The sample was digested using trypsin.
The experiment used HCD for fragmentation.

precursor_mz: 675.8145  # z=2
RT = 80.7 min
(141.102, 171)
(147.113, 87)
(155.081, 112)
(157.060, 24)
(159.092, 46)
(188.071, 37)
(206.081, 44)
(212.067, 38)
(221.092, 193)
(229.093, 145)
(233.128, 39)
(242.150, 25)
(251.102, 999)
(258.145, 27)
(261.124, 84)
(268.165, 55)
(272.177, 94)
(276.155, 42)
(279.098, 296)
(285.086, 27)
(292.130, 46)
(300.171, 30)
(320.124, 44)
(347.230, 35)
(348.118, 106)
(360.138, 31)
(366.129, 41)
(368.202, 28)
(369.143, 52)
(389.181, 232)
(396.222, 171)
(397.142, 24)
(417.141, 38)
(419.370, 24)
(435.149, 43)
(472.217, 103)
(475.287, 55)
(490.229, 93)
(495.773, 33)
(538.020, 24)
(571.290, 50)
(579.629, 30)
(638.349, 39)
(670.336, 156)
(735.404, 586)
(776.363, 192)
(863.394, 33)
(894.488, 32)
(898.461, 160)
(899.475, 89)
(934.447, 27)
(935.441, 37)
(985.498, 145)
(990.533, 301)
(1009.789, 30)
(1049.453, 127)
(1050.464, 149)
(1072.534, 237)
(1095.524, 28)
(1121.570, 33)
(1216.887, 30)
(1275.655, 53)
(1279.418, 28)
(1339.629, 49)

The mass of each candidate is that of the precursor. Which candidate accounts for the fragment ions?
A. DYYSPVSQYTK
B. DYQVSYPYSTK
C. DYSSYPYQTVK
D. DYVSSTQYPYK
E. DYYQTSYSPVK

Choice C (DYSSYPYQTVK).

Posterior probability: 0.99
Assignments: 251.10 a2, 735.40 y6, 279.10 b2, 1072.53 y9, 389.18 internal-PYQ, 898.46 y7, 985.50 y8, 348.12 b3-18, 490.23 internal-PYQT, 147.11 y1, 261.12 internal-YP, 475.29 y4, 292.13 internal-YQ, 435.15 b4-18, 366.13 b3, 233.13 internal-YP-28, 638.35 y5, 347.23 y3, 368.20 y6^2